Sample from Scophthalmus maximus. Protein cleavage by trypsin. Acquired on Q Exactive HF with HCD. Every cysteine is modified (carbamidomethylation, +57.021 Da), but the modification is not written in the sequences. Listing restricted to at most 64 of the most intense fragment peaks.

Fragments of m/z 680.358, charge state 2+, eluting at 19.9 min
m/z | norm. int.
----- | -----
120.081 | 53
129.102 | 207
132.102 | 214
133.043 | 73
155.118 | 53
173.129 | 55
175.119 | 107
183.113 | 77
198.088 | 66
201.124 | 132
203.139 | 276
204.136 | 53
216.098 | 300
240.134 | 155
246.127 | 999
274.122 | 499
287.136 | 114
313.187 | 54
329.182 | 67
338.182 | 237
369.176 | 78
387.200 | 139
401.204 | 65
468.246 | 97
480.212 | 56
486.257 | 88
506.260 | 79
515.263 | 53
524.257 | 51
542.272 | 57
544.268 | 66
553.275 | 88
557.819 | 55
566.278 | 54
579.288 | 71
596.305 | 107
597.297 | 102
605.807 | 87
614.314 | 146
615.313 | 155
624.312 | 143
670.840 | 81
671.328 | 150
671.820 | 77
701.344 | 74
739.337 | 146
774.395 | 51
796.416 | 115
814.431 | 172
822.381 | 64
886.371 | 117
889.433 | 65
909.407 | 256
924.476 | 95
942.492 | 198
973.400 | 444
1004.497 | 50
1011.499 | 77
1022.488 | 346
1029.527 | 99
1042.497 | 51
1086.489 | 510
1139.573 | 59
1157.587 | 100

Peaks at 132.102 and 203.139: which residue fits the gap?
The two peaks differ by 71.037; this matches alanine (A), residue mass 71.037.

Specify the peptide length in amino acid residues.
Peptide length = 12 residues.

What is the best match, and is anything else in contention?
EKEVQSLQSQAL [very high, 99%]

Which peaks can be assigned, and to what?
y_1: 132.102
y_2: 203.139
b_2-H2O: 240.134
internal-SQA: 287.136
y_3-H2O: 313.187
internal-QSL: 329.182
b_3-H2O: 369.176
y_4-NH3: 401.204
b_4-H2O: 468.246
b_4: 486.257
b_9-H2O++: 506.260
b_9++: 515.263
b_10++: 579.288
b_5-H2O: 596.305
b_5-NH3: 597.297
b_11-H2O++: 605.807
b_5: 614.314
b_6: 701.344
b_7-H2O: 796.416
b_7: 814.431
b_8-H2O: 924.476
b_8: 942.492
b_9-H2O: 1011.499
b_9: 1029.527
b_10-H2O: 1139.573
b_10: 1157.587

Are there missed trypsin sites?
1 in total, after K2.